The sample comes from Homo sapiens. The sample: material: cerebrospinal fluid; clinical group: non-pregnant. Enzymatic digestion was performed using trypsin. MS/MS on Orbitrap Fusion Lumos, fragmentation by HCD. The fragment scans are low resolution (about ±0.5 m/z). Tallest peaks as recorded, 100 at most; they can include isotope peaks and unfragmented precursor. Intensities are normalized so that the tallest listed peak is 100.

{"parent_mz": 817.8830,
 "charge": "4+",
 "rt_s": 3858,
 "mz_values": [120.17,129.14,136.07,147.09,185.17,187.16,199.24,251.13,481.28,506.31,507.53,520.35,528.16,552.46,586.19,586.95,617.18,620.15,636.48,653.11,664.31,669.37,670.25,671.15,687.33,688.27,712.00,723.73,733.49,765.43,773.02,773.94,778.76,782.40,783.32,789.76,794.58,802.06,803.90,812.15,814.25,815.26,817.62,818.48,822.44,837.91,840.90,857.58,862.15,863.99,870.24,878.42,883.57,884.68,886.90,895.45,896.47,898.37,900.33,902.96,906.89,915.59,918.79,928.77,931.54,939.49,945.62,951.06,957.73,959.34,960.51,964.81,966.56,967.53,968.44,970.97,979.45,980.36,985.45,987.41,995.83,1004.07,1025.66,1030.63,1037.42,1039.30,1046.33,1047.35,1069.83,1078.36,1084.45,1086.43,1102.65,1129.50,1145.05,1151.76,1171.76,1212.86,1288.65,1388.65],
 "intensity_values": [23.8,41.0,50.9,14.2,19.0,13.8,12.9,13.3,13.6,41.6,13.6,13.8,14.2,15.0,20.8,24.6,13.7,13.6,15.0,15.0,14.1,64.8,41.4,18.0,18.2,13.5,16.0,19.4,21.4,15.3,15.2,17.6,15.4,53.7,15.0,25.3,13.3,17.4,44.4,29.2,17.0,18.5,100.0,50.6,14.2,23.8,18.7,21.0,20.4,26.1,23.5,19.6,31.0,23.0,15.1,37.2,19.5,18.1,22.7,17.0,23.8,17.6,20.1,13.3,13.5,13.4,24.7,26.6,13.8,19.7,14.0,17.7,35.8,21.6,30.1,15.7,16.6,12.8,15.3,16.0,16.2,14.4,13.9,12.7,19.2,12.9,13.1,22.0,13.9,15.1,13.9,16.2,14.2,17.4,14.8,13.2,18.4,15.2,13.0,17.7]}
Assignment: SPHWGSTYSVSVVETDYDQYALLYSQGSK isolated at M+1, probability 90%
PTMs: none
Monoisotopic mass: 3266.5044 Da
Explained intensity: 25%
Order not shown by the fragments: S1-P2, H3-V10, S11-V12, V13-Q19, S25-S28
Assigned peaks:
y1-H2O: 129.14
immonium Y: 136.07
y1: 147.09
b2: 185.17
y5: 506.31
y6: 669.37
y7-NH3: 765.43
y7: 782.40
y7 iso1: 783.32
y8: 895.45
y8 iso1: 896.47
b8-H2O: 898.37
b17-H2O++: 939.49
y9: 966.56
y9 iso1: 967.53
b9-H2O: 985.45
b10: 1102.65
y10: 1129.50
b20++: 1151.76
b12: 1288.65